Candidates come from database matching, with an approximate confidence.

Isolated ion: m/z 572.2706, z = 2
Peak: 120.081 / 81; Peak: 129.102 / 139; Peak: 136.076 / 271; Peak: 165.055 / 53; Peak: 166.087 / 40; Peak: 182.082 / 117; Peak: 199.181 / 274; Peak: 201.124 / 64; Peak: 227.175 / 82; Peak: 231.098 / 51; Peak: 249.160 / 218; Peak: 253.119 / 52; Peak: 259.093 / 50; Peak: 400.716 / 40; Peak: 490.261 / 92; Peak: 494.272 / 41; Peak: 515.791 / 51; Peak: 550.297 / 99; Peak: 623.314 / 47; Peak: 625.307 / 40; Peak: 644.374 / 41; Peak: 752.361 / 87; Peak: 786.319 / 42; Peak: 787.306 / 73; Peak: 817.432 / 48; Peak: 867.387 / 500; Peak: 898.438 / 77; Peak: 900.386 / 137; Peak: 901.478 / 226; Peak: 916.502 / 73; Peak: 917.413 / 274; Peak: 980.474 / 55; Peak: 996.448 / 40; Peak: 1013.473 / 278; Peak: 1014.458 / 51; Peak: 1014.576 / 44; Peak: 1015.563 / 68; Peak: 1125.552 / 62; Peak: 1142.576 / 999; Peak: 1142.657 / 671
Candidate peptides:
* YIDEEGVRY 99%
Modified residues: none
Molecular formula: C51H74N12O18
Monoisotopic mass: 1142.5244 Da
Error: +2.0 ppm
Backbone bonds with an ion: 6 of 8
Assigned peaks: 136.076: imm(Y); 182.082: y1; 249.160: a2; 494.272: y4; 623.314: y5; 752.361: y6; 867.387: y7; 980.474: y8

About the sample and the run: Sample source (organism): Homo sapiens. The sample: material: primary tumor tissue (colon); clinical group: colorectal signet ring cell carcinoma; extract: HLA class I peptides (W6/32 immunoprecipitation). The peptides went into the measurement without being digested by a protease. The instrument in this experiment was Orbitrap Ascend.